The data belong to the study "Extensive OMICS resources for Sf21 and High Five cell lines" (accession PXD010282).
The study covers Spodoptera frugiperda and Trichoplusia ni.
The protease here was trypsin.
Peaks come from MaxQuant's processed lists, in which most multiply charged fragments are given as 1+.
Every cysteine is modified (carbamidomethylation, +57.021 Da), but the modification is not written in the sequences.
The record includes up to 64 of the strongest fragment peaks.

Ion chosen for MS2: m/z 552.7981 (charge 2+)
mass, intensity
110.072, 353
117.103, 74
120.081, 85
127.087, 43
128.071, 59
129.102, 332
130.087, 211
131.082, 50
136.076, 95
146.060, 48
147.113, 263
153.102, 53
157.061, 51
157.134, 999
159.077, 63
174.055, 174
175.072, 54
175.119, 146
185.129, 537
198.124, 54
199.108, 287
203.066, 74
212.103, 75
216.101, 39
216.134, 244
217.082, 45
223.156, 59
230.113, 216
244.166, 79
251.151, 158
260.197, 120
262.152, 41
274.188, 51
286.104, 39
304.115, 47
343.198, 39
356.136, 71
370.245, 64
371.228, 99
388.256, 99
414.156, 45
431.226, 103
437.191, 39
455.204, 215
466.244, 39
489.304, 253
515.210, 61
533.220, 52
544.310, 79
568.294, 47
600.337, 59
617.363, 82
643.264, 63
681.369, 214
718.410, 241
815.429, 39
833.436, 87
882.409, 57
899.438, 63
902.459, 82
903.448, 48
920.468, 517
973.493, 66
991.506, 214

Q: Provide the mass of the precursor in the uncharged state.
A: 1103.582 Da, the result of (m/z minus 1.00728) times 2.

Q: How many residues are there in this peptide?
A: A total of 10 residues.

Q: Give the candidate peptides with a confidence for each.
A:
1. LASDTQTQLK | high, 99%

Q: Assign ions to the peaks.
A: {"a2": 157.134, "b2": 185.129, "y8": 920.468, "y1-H2O": 129.102, "y1": 147.113, "y4": 489.304, "y6": 718.410, "int. TQ": 230.113, "y9": 991.506, "y1-NH3": 130.087, "y2": 260.197, "y3": 388.256, "y3-NH3": 371.228, "y7": 833.436, "y5": 617.363, "y8-H2O": 902.459, "a3": 244.166, "int. TQ-H2O": 212.103, "int. SD": 203.066, "y9-H2O": 973.493, "y3-H2O": 370.245, "int. AS": 159.077, "y5-NH3": 600.337, "int. SD-CO": 175.072, "int. AS-CO": 131.082, "y8-NH3": 903.448, "int. SDT": 304.115, "int. DT": 217.082, "int. SDT-H2O": 286.104, "y7-H2O": 815.429, "int. TQL": 343.198}

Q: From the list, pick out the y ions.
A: y1, y2, y3, y4, y5, y6, y7, y8 and y9.

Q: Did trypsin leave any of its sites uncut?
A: No.

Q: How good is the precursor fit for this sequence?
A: -0.5 ppm, based on a calculated m/z of 552.7984.